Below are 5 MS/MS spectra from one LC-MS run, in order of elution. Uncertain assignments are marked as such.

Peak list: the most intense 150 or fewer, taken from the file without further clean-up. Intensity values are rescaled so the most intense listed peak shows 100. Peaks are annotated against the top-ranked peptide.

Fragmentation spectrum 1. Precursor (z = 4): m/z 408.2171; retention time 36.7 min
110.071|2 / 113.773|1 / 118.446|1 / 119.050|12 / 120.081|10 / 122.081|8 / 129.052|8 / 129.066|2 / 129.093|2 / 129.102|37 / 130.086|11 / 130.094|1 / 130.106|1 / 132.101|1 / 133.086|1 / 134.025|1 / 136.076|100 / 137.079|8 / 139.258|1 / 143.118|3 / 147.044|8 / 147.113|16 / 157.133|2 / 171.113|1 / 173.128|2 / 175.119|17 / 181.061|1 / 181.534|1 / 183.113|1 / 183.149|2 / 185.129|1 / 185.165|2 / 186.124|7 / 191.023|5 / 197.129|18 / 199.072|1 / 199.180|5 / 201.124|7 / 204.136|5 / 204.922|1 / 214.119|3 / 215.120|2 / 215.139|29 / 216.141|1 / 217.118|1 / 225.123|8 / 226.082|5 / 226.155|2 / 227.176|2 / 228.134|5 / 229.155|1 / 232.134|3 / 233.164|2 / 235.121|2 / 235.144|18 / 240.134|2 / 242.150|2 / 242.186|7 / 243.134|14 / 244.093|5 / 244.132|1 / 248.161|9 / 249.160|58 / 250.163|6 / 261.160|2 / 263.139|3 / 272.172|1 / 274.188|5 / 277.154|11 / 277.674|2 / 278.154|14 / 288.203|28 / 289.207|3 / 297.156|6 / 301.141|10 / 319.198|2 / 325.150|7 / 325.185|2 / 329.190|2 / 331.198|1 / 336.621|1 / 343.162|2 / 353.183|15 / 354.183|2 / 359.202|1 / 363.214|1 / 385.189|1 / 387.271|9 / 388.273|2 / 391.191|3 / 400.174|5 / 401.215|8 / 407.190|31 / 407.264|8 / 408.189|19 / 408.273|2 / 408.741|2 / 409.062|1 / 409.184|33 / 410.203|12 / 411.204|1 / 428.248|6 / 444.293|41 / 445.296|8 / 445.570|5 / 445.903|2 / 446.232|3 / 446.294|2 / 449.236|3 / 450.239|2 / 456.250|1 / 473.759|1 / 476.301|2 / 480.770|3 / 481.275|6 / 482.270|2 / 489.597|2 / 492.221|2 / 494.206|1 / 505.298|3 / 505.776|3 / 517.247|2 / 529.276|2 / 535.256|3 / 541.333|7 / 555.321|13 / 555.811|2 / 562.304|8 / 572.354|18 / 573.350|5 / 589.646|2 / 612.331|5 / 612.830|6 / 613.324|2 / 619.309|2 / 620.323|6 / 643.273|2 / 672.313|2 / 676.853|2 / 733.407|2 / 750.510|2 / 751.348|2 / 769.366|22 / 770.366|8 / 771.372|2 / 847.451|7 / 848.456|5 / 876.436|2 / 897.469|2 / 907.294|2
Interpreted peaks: 147.113 y1 +K, 278.154 y2 +M, 535.256 y4 +QE, 672.313 y5 +H, 769.366 y6 +P, 385.189 y6++, 897.469 y7 +K, 449.236 y7++, 505.776 y8++ +L, 612.331 y10++ +NV, 676.853 y11++ +E, 277.154 b2 +YI, 619.309 b5 +ENV, 129.102 y1-H2O, 130.086 y1-NH3, 517.247 y4-H2O, 249.160 a2, 325.150 int. ENV-H2O, 343.162 int. ENV, 363.214 int. KPH, 476.301 int. LKPH, 492.221 int. PHQE, 110.071 immonium H, 136.076 immonium Y, 130.106 y1-H2O 13C, 137.079 immonium Y 13C, 250.163 a2 13C, 612.830 y10++ 13C, 770.366 y6 13C, 771.372 y6 13C2
Peptide call: YIENVLKPHQEMK picked at isotope +1 - 90%

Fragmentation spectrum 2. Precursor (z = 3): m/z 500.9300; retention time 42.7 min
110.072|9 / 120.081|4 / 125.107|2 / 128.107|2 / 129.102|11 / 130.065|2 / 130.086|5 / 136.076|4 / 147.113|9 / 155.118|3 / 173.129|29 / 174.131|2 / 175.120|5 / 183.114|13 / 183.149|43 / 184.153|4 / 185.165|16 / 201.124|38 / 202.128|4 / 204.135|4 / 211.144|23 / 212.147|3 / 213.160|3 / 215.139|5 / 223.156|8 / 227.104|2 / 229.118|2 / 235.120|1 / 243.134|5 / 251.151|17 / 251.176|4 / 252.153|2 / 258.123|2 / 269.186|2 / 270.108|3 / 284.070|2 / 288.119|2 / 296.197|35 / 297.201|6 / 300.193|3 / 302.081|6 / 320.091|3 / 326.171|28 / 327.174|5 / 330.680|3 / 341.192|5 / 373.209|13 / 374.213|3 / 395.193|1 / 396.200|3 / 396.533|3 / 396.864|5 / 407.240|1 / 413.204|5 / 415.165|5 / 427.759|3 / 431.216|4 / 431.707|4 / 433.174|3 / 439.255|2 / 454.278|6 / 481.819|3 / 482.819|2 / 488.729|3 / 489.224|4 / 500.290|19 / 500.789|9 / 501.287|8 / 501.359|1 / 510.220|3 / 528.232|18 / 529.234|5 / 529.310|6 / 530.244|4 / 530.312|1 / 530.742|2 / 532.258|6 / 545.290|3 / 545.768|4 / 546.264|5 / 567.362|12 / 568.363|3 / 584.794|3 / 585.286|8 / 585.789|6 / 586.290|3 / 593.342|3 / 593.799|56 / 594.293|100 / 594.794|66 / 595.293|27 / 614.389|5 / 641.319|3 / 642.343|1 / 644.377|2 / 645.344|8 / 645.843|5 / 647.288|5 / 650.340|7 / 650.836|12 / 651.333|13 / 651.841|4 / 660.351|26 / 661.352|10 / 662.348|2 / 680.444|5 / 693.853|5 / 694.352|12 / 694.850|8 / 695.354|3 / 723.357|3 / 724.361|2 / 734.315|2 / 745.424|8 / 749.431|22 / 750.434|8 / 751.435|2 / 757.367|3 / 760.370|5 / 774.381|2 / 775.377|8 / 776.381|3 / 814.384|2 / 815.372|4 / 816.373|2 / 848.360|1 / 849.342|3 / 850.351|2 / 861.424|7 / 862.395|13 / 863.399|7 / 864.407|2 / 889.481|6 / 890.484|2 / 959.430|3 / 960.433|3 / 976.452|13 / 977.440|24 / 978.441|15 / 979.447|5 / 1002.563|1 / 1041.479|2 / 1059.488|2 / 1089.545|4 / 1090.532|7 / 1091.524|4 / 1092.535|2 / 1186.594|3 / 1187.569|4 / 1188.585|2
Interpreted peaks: 147.113 y1 +K, 373.209 y3 +PE, 529.310 y4 +R, 660.351 y5 +M, 330.680 y5++, 775.377 y6 +N(+0.98), 431.707 y7++ +S, 977.440 y8 +D, 489.224 y8++, 1090.532 y9 +L, 545.768 y9++, 1187.569 y10 +P, 594.293 y10++, 396.533 y10+++, 650.836 y11++ +I, 694.352 y12++ +S, 201.124 b2 +IS, 129.102 y1-H2O, 130.086 y1-NH3, 642.343 y5-H2O, 757.367 y6-H2O, 959.430 y8-H2O, 585.286 y10-H2O++, 183.114 b2-H2O, 296.197 b3-H2O, 173.129 a2, 183.149 int. IP-CO, 211.144 int. IP, 227.104 int. PE, 229.118 int. LD, 326.171 int. PLD, 413.204 int. PLDS, 439.255 int. IPLD, 528.232 int. PLDSN(+0.98), 174.131 a2 13C, 184.153 int. IP-CO 13C, 202.128 b2 13C, 212.147 int. IP 13C, 297.201 b3-H2O 13C, 327.174 int. PLD 13C, 374.213 y3 13C, 529.234 int. PLDSN(+0.98) 13C, 530.312 y4 13C, 585.789 y10-H2O++ 13C, 586.290 y10-H2O++ 13C2, 594.794 y10++ 13C, 595.293 y10++ 13C2, 651.333 y11++ 13C, 661.352 y5 13C, 694.850 y12++ 13C, 695.354 y12++ 13C2, 776.381 y6 13C, 960.433 y8-H2O 13C, 978.441 y8 13C, 979.447 y8 13C2
Peptide call: ISIPLDSN(+0.98)MRPEK - 99%

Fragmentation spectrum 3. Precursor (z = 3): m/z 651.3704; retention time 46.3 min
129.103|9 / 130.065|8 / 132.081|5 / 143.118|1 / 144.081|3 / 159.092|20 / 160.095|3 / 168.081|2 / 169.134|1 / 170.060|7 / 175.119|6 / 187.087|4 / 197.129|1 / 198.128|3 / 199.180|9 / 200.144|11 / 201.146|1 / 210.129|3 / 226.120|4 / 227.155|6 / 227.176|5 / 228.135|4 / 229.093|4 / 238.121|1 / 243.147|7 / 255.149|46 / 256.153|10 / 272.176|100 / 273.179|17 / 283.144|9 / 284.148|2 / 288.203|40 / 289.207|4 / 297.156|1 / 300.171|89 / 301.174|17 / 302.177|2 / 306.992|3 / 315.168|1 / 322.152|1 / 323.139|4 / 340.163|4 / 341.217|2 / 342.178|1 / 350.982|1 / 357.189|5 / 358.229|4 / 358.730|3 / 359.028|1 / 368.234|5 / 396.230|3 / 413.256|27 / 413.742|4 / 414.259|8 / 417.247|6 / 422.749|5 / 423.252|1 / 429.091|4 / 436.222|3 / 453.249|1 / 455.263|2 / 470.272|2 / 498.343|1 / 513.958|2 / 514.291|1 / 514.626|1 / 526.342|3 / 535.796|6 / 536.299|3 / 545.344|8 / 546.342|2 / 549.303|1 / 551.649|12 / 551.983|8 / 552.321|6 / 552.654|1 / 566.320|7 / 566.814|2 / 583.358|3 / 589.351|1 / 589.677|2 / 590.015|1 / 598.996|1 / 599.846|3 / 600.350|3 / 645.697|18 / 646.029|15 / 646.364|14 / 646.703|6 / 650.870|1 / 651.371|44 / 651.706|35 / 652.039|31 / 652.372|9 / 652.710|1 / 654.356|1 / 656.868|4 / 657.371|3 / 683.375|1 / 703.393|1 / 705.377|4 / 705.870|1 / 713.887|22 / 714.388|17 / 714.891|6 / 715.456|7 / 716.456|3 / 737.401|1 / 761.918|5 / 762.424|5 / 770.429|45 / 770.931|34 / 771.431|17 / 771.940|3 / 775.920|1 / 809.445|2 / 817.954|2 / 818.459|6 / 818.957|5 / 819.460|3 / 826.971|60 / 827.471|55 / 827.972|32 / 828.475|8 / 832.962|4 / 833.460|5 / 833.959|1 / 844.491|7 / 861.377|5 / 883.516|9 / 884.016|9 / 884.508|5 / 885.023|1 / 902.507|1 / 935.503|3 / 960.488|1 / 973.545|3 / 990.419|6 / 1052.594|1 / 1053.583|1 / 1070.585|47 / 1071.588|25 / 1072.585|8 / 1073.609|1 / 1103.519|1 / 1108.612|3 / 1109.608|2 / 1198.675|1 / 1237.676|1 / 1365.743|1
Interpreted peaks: 175.119 y1 +R, 288.203 y2 +L, 417.247 y3 +E, 545.344 y4 +K, 715.456 y6 +GL, 358.229 y6++, 844.491 y7 +E, 422.749 y7++, 973.545 y8 +E, 1070.585 y9 +P, 535.796 y9++, 1198.675 y10 +K, 599.846 y10++, 656.868 y11++ +N, 713.887 y12++ +N, 770.429 y13++ +I, 513.958 y13+++, 826.971 y14++ +I, 551.649 y14+++, 883.516 y15++ +L, 300.171 b2 +WL, 413.256 b3 +I, 526.342 b4 +I, 1108.612 b9, 1237.676 b10 +E, 832.962 b14++, 413.742 y7-H2O++, 705.377 y12-NH3++, 761.918 y13-NH3++, 818.459 y14-NH3++, 737.401 b6-NH3, 272.176 a2, 498.343 a4, 645.697 precursor-NH3+++, 651.371 precursor+++, 199.180 int. LI-CO, 227.176 int. LI, 228.135 int. IN, 229.093 int. NN, 243.147 int. NK, 341.217 int. IIN, 342.178 int. INN, 357.189 int. NNK, 455.263 int. IINN, 470.272 int. INNK, 159.092 immonium W, 160.095 immonium W 13C, 273.179 a2 13C, 289.207 y2 13C, 301.174 b2 13C, 302.177 b2 13C2, 358.730 y6++ 13C, 414.259 b3 13C, 423.252 y7++ 13C, 514.291 y13+++ 13C, 514.626 y13+++ 13C2, 536.299 y9++ 13C, 546.342 y4 13C, 551.983 y14+++ 13C, 552.321 y14+++ 13C2, 552.654 y14+++ 13C3, 600.350 y10++ 13C, 646.029 precursor-NH3+++ 13C, 646.364 precursor-NH3+++ 13C2, 646.703 precursor-NH3+++ 13C3, 651.706 precursor+++ 13C, 652.039 precursor+++ 13C2, 652.372 precursor+++ 13C3, 657.371 y11++ 13C, 714.388 y12++ 13C, 714.891 y12++ 13C2, 716.456 y6 13C, 762.424 y13-NH3++ 13C, 770.931 y13++ 13C, 771.431 y13++ 13C2, 818.957 y14-NH3++ 13C, 819.460 y14-NH3++ 13C2, 827.471 y14++ 13C, 827.972 y14++ 13C2, 828.475 y14++ 13C3, 833.460 b14++ 13C, 833.959 b14++ 13C2, 884.016 y15++ 13C, 1071.588 y9 13C, 1072.585 y9 13C2, 1109.608 b9 13C
Peptide call: WLIINNKPEEGLKELR - 99%

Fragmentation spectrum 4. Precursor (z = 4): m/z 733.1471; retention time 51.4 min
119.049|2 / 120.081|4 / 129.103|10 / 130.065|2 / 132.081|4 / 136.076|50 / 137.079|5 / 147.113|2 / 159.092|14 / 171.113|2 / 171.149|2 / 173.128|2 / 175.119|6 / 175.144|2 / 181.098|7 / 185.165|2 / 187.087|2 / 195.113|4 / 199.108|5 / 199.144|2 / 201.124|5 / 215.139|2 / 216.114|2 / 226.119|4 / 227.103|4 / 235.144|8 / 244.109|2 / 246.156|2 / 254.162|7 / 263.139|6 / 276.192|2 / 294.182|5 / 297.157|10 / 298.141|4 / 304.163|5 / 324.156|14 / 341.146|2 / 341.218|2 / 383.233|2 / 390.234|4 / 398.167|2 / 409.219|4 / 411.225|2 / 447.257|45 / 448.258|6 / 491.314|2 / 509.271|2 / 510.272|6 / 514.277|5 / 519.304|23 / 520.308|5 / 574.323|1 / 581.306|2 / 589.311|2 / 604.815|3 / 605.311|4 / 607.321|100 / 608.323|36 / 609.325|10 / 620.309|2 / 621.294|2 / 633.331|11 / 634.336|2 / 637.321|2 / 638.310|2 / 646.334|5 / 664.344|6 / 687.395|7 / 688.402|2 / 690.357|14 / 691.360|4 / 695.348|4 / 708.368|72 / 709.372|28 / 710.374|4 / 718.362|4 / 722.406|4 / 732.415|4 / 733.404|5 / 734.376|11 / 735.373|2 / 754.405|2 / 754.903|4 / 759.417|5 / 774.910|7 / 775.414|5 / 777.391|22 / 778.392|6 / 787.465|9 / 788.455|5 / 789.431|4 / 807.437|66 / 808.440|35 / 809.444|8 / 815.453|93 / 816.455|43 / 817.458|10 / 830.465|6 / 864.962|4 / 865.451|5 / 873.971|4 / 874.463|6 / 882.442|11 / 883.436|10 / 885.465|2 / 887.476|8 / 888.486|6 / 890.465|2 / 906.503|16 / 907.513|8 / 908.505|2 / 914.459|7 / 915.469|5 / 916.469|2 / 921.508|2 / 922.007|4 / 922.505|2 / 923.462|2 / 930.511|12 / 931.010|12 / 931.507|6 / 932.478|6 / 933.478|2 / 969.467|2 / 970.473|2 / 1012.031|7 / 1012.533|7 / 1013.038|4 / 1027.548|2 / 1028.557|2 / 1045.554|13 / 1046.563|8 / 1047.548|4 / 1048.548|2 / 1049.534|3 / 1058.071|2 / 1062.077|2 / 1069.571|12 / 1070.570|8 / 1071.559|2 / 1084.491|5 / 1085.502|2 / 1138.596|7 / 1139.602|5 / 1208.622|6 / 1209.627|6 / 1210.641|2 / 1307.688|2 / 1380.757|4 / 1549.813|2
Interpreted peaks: 175.119 y1 +R, 246.156 y2 +A, 409.219 y3 +Y, 510.272 y4 +T, 607.321 y5 +P, 304.163 y5++, 708.368 y6 +T, 807.437 y7 +V, 906.503 y8 +V, 1069.571 y9 +Y, 1380.757 y12 +PTI, 254.162 b2 +RP, 519.304 b5 +PPA, 687.395 b7 +PA, 815.453 b8 +Q, 1138.596 b11 +PPE, 718.362 b14++ +PEA, 774.910 b15++ +L, 873.971 b17++ +PT, 930.511 b18++ +I, 1012.031 b19++ +Y, 589.311 y5-H2O, 690.357 y6-H2O, 789.431 y7-H2O, 887.476 y16-NH3++, 864.962 b17-H2O++, 865.451 b17-NH3++, 921.508 b18-H2O++, 171.113 int. PT-CO, 171.149 int. VV-CO, 173.128 int. VT-CO, 181.098 int. PT-H2O, 195.113 int. PP, 199.108 int. PT, 199.144 int. VV, 201.124 int. VT, 215.139 int. TI, 226.119 int. QP, 227.103 int. PE, 235.144 int. YV-CO, 263.139 int. YV, 297.157 int. PAQ, 298.141 int. PEA, 324.156 int. PPE, 411.225 int. PEAL, 574.323 int. PTIYV, 609.325 int. PEALPT, 620.309 int. PAQPPE, 637.321 int. PEPEAL, 136.076 immonium Y, 137.079 immonium Y 13C, 520.308 b5 13C, 608.323 y5 13C, 688.402 b7 13C, 691.360 y6-H2O 13C, 709.372 y6 13C, 710.374 y6 13C2, 775.414 b15++ 13C, 808.440 y7 13C, 809.444 y7 13C2, 816.455 b8 13C, 817.458 b8 13C2, 907.513 y8 13C, 922.007 b18-H2O++ 13C, 922.505 b18-H2O++ 13C2, 931.010 b18++ 13C, 931.507 b18++ 13C2, 1012.533 b19++ 13C, 1013.038 b19++ 13C2, 1070.570 y9 13C, 1139.602 b11 13C
Peptide call: RPPPAPAQPPEPEALPTIYVVTPTYAR picked at isotope +1 - 90%

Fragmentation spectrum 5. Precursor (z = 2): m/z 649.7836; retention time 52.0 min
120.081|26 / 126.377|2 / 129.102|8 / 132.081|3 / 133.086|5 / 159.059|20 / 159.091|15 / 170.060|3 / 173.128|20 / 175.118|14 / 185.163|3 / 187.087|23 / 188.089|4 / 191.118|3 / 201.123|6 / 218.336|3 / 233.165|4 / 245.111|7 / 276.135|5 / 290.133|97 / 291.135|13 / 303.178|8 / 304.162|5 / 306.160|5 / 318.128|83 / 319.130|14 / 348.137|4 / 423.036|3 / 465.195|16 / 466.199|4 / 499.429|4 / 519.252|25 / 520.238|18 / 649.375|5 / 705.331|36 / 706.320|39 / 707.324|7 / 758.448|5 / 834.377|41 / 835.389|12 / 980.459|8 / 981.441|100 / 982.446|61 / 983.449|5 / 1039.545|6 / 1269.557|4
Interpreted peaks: 175.118 y1 +R, 303.178 y2 +Q, 519.252 y4 +SE, 705.331 y5 +W, 834.377 y6 +Q(+0.98), 981.441 y7 +F, 318.128 b2 +MW, 465.195 b3 +F, 290.133 a2, 120.081 immonium F, 159.091 immonium W, 291.135 a2 13C, 319.130 b2 13C, 466.199 b3 13C, 982.446 y7 13C, 983.449 y7 13C2
Peptide call: MWFQ(+0.98)WSEQR - 80%; or MWFQWSEQ(+0.98)R - 20%
These differ only in where the modification sits.

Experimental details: The sample was obtained from Homo sapiens. The digestion used trypsin. Fragmentation by HCD.